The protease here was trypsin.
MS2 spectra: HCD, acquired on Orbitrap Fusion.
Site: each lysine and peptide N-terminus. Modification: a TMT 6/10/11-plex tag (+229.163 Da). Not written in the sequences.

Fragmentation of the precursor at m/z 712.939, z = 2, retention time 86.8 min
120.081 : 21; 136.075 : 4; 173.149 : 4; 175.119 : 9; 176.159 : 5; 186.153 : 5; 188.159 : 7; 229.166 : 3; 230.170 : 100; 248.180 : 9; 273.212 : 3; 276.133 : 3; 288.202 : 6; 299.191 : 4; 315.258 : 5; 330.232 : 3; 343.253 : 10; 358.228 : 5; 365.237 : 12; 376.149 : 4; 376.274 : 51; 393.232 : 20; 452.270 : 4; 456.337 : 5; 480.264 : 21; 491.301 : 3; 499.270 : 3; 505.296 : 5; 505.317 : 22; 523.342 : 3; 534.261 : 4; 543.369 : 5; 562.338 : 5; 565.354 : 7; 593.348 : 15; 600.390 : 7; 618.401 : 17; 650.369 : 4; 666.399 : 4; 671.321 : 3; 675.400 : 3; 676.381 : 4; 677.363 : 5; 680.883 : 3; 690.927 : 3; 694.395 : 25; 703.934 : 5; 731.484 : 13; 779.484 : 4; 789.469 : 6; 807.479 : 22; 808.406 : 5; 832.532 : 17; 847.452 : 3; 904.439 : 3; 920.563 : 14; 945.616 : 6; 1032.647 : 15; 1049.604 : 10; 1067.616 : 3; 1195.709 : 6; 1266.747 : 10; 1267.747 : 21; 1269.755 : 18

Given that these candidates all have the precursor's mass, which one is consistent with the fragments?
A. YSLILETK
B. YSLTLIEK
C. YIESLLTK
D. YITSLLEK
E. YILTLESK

YSLTLIEK, labeled B.

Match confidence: secure
Ion assignments: 136.075: imm(Y), 230.170: cleaved tag, 365.237: a1, 376.274: y1, 393.232: b1, 452.270: a2, 480.264: b2, 505.317: y2, 565.354: a3, 593.348: b3, 600.390: y3-H2O, 618.401: y3, 666.399: a4, 676.381: b4-H2O, 694.395: b4, 703.934: p-H2O++, 731.484: y4, 779.484: a5, 789.469: b5-H2O, 807.479: b5, 832.532: y5, 920.563: b6, 945.616: y6, 1032.647: y7, 1049.604: b7